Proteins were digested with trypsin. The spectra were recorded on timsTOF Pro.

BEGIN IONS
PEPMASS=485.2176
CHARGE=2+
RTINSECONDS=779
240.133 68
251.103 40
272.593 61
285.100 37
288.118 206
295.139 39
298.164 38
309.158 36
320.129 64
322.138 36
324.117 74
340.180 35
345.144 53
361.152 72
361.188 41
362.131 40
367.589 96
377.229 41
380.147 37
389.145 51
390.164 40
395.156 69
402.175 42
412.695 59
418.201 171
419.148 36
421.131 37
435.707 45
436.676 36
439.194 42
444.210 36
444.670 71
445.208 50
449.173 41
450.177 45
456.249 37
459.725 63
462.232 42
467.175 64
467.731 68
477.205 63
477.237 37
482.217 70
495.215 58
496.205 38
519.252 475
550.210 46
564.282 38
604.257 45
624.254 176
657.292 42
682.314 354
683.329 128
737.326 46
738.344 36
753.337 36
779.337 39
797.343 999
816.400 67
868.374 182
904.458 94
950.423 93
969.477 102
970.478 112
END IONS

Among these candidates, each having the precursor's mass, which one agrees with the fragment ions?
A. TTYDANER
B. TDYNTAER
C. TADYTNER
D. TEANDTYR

Candidate C: TADYTNER. b and y ions that find a matching peak: 3 for A, 2 for B, 6 for C and 1 for D.

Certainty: 0.99
Assigned peaks:
b3: 288.118
internal DYT-H2O: 362.131
internal DYT: 380.147
y6-H2O++: 390.164
y3: 418.201
y4: 519.252
y5: 682.314
y6-H2O: 779.337
y6: 797.343
y7: 868.374